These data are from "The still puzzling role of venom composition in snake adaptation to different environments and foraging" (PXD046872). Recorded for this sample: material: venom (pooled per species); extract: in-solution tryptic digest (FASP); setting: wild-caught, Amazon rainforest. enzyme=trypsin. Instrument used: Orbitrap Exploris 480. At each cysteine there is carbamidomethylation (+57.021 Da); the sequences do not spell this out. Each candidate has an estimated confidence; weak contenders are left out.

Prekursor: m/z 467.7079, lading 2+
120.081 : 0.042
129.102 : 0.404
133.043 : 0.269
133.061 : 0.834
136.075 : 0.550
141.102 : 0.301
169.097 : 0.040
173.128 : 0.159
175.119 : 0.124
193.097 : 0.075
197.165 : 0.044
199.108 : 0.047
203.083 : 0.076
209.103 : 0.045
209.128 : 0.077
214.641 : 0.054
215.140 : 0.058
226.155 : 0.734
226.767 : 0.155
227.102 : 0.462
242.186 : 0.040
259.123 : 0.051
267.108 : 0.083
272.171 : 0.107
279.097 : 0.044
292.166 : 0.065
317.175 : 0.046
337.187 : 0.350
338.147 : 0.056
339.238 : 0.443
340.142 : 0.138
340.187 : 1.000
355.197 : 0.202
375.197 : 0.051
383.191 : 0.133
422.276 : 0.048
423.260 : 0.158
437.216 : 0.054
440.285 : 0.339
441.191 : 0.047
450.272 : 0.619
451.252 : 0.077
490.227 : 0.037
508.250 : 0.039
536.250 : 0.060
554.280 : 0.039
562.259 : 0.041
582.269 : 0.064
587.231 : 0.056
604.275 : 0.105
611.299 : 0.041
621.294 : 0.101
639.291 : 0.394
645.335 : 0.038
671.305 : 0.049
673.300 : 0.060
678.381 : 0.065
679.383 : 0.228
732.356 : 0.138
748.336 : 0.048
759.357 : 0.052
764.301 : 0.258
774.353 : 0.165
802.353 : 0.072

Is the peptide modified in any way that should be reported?
No modification to report.

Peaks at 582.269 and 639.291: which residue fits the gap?
The distance between the peaks is 57.022, which fits the residue mass of glycine (G), 57.021.

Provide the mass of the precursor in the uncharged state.
The neutral mass is 933.401 Da, from (m/z − 1.00728) × 2.

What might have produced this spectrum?
  MAHELGYN, probability 95%

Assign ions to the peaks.
y1 133.061, Imm-Y 136.075, b6 639.291, b3 340.142, b2 203.083, b7 802.353, b5 582.269, internal AHE 338.147, internal HELG 437.216, y2-NH3 279.097, a6 611.299

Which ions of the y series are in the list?
y1.

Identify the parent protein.
BATXSVMPII5 (A0A1L8D675, Bothrops atrox), residues 328 to 335.

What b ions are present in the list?
b2, b3, b5, b6 and b7.

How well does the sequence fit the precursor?
Theoretical m/z = 467.7080, thus error = -0.2 ppm.